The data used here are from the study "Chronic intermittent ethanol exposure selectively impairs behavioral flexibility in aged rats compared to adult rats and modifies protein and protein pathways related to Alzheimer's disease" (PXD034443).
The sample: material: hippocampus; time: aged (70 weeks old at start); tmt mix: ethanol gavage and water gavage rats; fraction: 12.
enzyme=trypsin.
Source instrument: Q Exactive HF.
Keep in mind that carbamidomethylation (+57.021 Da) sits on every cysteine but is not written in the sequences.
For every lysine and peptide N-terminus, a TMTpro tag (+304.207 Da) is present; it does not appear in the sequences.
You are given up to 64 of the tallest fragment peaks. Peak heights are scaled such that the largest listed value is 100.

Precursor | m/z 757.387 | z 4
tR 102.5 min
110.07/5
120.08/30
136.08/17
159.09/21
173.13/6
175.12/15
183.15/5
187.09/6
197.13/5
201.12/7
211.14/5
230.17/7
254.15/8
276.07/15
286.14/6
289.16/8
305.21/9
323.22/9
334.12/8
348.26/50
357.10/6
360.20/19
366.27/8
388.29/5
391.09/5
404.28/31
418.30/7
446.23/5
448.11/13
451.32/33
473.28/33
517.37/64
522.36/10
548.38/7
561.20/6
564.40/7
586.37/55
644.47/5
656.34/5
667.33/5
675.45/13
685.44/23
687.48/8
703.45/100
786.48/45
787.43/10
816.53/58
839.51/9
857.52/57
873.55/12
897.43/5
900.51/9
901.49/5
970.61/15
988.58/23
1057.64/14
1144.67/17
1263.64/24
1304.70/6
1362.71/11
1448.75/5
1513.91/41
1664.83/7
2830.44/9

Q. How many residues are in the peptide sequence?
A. The peptide has 25 residues.

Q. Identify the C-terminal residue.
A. R, arginine.

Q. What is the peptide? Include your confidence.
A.
1) VLWLGDCDVTDSGCSSLATVLLANR | confident

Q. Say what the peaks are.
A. imm(W) 159.09; int VT-CO 173.13; y1+ 175.12; int VT 201.12; int DC 276.07; int LGD 286.14; y2+ 289.16; tag ion 305.21; y3+ 360.20; int DCD 391.09; b1+ 404.28; int GDCD 448.11; y4+ 473.28; b2+ 517.37; y5+ 586.37; a3+ 675.45; y6+ 685.44; b3+ 703.45; y7+ 786.48; b4+ 816.53; y8-H2O+ 839.51; y8+ 857.52; b5+ 873.55; y9+ 970.61; b6+ 988.58; y10+ 1057.64; y11+ 1144.67; b8+ 1263.64; y12+ 1304.70; b9+ 1362.71; y14+ 1448.75; y16+ 1664.83

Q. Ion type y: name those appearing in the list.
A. y1, y2, y3, y4, y5, y6, y7, y8, y9, y10, y11, y12, y14 and y16.

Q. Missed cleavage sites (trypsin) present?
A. The peptide contains none.

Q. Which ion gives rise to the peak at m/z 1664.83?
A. The signal at m/z 1664.83 corresponds to y16+, namely the last 16 residues (TDSGCSSLATVLLANR), charge 1+.